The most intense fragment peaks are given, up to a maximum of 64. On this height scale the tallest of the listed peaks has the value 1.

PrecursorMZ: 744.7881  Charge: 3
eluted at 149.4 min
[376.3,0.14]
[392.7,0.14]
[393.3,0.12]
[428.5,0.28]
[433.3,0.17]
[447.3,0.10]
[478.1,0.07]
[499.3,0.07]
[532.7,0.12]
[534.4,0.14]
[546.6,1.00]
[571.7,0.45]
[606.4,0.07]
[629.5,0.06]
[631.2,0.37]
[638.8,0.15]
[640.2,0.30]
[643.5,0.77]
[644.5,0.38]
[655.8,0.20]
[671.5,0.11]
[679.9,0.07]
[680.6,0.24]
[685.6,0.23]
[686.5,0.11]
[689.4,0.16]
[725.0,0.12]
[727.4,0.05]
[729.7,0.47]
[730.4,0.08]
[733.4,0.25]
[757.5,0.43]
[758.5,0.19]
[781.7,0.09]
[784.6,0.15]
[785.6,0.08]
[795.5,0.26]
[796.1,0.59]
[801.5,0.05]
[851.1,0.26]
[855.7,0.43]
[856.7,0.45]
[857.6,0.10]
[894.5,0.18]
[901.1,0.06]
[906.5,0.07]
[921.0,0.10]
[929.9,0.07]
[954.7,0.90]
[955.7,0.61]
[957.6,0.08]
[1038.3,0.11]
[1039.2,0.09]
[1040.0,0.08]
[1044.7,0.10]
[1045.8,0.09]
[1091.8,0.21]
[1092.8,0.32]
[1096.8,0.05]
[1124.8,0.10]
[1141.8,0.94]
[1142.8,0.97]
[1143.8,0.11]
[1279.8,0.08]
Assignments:
376.3	y1
433.3	y2
643.5	y4
757.5	y5
856.7	y6
957.6	y7
1044.7	y8
1141.8	y9
571.7	y9^2
640.2	y10^2
725.0	y12^2
685.6	b5
784.6	b6
855.7	b7
954.7	b8
1091.8	b9
546.6	b9^2
638.8	b11^2
795.5	b14^2
629.5	b11-H2O^2
679.9	b12-H2O^2
729.7	b13-H2O^2
644.5	y4 M+1
686.5	b5 M+1
758.5	y5 M+1
785.6	b6 M+1
857.6	y6 M+1
955.7	b8 M+1
Candidate: [TMT6plex]-GVVSLVAVHPSTVNPLGK[TMT6plex] 99%
Mods: a TMT 6/10/11-plex tag on the N-terminus and a TMT 6/10/11-plex tag on K18
Elemental formula: C96[13C]8H176N24[15N]2O27
Calculated monoisotopic mass: 2231.3407 Da
Precursor mass error: +0.8 ppm
Explained intensity: 61%
Cleavages seen: 12 of 17
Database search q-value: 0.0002
Protein's organism: Homo sapiens
Observed mass: 2231.342 Da

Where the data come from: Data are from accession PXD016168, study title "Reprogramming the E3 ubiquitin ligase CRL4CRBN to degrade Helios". Source species: Homo sapiens. Sample conditions: run type: fraction series; strain: Jurkat; material: cells; health: T-cell acute lymphoblastic leukemia cell line; time: 4 hours; tmt channels: vehicle (DMSO) x3, ALV1 1 µM, ALV2 1 µM; fraction: 16. Enzyme used for proteolysis: trypsin. The peptide ions were fragmented by CID; the mass spectrometer was Orbitrap Fusion Lumos. Fragment m/z values are accurate only to about 0.5.